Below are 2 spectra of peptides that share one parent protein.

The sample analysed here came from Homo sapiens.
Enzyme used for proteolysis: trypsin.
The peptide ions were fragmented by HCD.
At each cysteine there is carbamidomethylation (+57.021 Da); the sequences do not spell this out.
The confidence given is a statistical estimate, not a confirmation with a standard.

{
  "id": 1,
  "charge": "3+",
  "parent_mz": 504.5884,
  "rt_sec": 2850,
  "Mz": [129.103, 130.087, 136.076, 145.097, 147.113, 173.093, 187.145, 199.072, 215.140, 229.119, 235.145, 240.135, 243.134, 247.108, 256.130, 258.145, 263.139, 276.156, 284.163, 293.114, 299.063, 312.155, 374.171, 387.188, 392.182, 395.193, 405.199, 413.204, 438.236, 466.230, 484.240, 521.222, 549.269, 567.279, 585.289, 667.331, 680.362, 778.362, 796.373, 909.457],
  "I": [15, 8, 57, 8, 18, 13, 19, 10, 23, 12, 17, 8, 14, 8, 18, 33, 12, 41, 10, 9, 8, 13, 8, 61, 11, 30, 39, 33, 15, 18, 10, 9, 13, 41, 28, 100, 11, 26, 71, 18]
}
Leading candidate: ESLTATLEYVEEK
Reliability: firm
Assignments: 147.113 is y1 +K, 276.156 is y2 +E, 405.199 is y3 +E, 667.331 is y5 +YV, 796.373 is y6 +E, 909.457 is y7 +L, 129.103 is y1-18, 130.087 is y1-17, 258.145 is y2-18, 387.188 is y3-18, 778.362 is y6-18, 199.072 is b2-18, 312.155 is b3-18, 413.204 is b4-18, 484.240 is b5-18, 585.289 is b6-18, 145.097 is internal-TA-28, 173.093 is internal-TA, 187.145 is internal-LT-28, 215.140 is internal-LT, 229.119 is internal-VE, 235.145 is internal-YV-28, 243.134 is internal-LE, 263.139 is internal-YV, 293.114 is internal-EY, 374.171 is internal-EYV-18, 392.182 is internal-EYV, 521.222 is internal-EYVE, 136.076 is Y immonium

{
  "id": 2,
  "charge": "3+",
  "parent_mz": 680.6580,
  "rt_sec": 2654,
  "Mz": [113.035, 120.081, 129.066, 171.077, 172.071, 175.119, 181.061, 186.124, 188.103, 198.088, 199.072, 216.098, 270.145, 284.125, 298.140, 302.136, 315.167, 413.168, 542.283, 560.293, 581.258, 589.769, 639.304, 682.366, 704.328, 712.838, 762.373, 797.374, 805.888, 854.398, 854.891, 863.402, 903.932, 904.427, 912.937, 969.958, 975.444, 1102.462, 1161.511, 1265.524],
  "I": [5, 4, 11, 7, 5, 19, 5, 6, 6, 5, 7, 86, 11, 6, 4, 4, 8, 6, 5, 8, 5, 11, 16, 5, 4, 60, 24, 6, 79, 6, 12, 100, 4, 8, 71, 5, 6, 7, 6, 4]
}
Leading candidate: TNVDSVFVNFQNDRNDR
Reliability: firm
Assignments: 175.119 is y1 +R, 560.293 is y4 +RND, 589.769 is y9^2+, 639.304 is y10^2+ +V, 712.838 is y11^2+ +F, 762.373 is y12^2+ +V, 805.888 is y13^2+ +S, 863.402 is y14^2+ +D, 912.937 is y15^2+ +V, 969.958 is y16^2+ +N, 216.098 is b2 +TN, 315.167 is b3 +V, 542.283 is y4-18, 1161.511 is y9-17, 581.258 is y9-17^2+, 704.328 is y11-17^2+, 797.374 is y13-17^2+, 854.398 is y14-18^2+, 854.891 is y14-17^2+, 903.932 is y15-18^2+, 904.427 is y15-17^2+, 198.088 is b2-18, 199.072 is b2-17, 298.140 is b3-17, 413.168 is b4-17, 188.103 is a2, 284.125 is internal-VDS-18, 302.136 is internal-VDS, 120.081 is F immonium

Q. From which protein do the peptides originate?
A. Ornithine decarboxylase antizyme 3 (OAZ3, Q9UMX2).

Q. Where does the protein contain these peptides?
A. ESLTATLEYVEEK (159-171), TNVDSVFVNFQNDRNDR (172-188).

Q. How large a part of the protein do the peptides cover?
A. 13%, that is 30 of 235 residues.